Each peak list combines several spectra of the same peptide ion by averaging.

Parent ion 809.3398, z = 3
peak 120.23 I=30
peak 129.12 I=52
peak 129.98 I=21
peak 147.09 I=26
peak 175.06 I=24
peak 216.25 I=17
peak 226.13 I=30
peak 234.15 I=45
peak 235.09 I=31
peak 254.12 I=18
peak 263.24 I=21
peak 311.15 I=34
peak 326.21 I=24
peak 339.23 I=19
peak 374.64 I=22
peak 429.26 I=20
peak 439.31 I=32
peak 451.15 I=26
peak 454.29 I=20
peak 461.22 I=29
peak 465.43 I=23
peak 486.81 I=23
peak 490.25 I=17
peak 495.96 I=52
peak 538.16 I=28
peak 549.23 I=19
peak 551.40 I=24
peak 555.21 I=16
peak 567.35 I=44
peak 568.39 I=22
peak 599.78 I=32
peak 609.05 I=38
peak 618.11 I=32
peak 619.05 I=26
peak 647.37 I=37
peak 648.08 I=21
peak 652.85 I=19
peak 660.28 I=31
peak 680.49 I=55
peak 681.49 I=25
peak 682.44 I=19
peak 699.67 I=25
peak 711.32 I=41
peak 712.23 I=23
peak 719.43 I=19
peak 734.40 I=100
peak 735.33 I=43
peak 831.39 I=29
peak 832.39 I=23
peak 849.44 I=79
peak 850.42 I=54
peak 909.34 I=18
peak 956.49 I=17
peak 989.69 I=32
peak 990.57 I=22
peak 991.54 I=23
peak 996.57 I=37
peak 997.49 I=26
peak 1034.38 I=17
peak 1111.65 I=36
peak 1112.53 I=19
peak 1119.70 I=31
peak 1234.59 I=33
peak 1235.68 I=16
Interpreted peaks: {"y1+": 147.09, "y2+": 234.15, "y4+": 461.22, "y6+": 647.37, "y7+": 734.40, "y8+": 849.44, "y9+": 996.57, "y10+": 1111.65, "b2+": 226.13, "b3+": 339.23, "b4+": 454.29, "b5+": 567.35, "b6+": 680.49, "y1-H2O+": 129.12, "y2-H2O+": 216.25, "y8-H2O+": 831.39, "b18-H3PO4++": 991.54, "a3+": 311.15, "F immonium": 120.23, "b5+ 13C": 568.39, "b6+ 13C": 681.49, "y7+ 13C": 735.33, "y8+ 13C": 850.42, "y9+ 13C": 997.49, "y10+ 13C": 1112.53}
Top candidate: KPLDILS[+79.9663]GS[+79.9663]DEDFDSGENLSK (confidence 99%)
Modifications: phosphorylation on S7 and phosphorylation on S9; Elemental formula: C96H154N24O45P2; Monoisotopic mass: 2424.9975 Da; Intensity explained: 49%; Residues whose order the peaks leave open: K1-P2, S7-E11, G16-E17, N18-L19

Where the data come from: Sampled organism(s): Zea mays. Fragmentation type: HCD. Fragment m/z values are accurate only to about 0.5.